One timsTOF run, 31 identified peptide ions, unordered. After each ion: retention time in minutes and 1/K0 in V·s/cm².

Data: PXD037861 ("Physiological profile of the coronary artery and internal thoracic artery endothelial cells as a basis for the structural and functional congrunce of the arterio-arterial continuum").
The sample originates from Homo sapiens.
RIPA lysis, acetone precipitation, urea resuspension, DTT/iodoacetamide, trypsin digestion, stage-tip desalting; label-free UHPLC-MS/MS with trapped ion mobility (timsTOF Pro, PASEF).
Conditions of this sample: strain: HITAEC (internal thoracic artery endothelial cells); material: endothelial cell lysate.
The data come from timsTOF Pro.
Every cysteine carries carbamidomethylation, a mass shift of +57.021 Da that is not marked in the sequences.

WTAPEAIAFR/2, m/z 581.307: 27.7 min, 1/K0 0.905
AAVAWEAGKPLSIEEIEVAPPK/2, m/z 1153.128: 32.2 min, 1/K0 1.275
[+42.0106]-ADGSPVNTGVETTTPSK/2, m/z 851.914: 26.3 min, 1/K0 1.122
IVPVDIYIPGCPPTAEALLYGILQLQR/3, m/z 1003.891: 47.3 min, 1/K0 1.204
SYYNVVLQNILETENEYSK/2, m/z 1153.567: 42.6 min, 1/K0 1.256
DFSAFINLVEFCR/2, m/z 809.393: 46.3 min, 1/K0 1.066
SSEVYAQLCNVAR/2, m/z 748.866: 22.0 min, 1/K0 1.028
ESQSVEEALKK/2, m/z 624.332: 10.7 min, 1/K0 0.959
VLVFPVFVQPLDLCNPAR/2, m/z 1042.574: 45.8 min, 1/K0 1.199
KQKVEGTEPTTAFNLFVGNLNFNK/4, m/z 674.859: 35.5 min, 1/K0 0.985
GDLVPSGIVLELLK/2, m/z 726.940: 44.8 min, 1/K0 1.045
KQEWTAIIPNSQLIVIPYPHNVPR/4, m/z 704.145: 36.4 min, 1/K0 0.977
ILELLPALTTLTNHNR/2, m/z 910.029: 39.1 min, 1/K0 1.222
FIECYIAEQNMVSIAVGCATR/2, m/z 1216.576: 38.4 min, 1/K0 1.271
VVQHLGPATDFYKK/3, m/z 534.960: 15.9 min, 1/K0 0.864
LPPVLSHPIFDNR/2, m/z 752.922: 27.5 min, 1/K0 1.077
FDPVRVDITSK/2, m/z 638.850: 20.0 min, 1/K0 0.992
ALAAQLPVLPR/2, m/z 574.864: 28.1 min, 1/K0 0.897
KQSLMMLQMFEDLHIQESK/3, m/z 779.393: 37.4 min, 1/K0 1.003
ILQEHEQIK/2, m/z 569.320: 9.3 min, 1/K0 0.938
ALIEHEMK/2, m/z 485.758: 10.0 min, 1/K0 0.881
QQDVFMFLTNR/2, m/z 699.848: 34.5 min, 1/K0 1.000
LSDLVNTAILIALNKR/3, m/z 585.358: 41.2 min, 1/K0 0.917
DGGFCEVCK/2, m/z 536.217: 12.2 min, 1/K0 0.861
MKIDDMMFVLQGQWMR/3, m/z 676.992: 41.7 min, 1/K0 0.867
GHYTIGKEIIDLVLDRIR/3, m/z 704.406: 41.6 min, 1/K0 0.978
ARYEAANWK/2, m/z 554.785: 10.6 min, 1/K0 0.900
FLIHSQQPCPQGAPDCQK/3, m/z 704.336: 15.7 min, 1/K0 0.882
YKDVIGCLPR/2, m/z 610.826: 18.9 min, 1/K0 0.956
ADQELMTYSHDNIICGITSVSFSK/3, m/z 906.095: 34.7 min, 1/K0 1.003
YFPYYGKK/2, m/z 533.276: 14.7 min, 1/K0 0.900